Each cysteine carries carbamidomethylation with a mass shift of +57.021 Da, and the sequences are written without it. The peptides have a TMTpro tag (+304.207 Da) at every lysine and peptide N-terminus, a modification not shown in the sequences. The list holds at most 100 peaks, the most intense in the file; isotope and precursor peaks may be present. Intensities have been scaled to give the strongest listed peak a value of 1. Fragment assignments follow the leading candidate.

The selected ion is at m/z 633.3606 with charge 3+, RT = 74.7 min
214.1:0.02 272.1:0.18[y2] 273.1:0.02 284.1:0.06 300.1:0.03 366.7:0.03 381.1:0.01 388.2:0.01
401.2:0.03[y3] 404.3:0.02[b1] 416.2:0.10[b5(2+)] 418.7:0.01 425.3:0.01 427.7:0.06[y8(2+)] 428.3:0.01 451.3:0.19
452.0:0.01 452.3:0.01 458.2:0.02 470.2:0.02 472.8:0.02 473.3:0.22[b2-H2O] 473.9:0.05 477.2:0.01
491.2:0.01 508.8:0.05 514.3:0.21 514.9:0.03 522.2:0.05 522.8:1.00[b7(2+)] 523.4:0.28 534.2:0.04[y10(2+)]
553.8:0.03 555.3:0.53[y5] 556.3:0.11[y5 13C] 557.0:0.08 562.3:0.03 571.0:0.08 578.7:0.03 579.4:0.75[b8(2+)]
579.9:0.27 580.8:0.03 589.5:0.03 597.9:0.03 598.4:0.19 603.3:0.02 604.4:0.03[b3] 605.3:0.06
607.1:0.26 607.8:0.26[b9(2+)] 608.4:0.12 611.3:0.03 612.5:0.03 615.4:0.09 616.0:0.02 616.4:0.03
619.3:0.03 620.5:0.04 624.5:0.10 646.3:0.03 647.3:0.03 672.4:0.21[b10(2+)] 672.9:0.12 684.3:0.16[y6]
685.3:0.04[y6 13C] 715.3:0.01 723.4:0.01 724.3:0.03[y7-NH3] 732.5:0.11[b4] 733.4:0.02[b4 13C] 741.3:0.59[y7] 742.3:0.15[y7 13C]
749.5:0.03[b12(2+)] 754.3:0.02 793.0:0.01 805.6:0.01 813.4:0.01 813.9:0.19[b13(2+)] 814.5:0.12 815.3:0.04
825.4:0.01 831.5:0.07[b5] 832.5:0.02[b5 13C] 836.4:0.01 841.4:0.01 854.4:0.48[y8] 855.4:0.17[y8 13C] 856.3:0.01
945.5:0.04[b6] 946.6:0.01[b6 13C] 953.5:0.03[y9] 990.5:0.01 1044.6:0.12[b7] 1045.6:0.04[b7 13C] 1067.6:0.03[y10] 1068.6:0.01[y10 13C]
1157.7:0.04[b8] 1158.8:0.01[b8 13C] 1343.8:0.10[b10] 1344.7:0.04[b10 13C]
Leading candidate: VSLQVNVIGEPGEPR
Confidence in the match: 99%
Lower-ranked matches: n/a
PTMs: only the fixed ones; Molecular formula: C77[13C]7H141N21[15N]2O26; Theoretical neutral mass: 1897.0594 Da; Mass error: +0.3 ppm; Matched intensity: 65%; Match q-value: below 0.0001; Taxon: Streptomyces formicae; Measured neutral mass: 1897.060 Da; Residues whose order the peaks leave open: S2-L3, P11-G12, P14-R15

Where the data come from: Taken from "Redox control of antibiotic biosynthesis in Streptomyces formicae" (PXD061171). Sample source (organism): Streptomyces formicae. The sample: material: whole-cell biomass; medium: SFM agar; time: 5 days growth. Digestion was done with trypsin. Spectra were acquired by CID fragmentation; the instrument was Orbitrap Eclipse. Expect fragment mass errors of up to 0.5 m/z.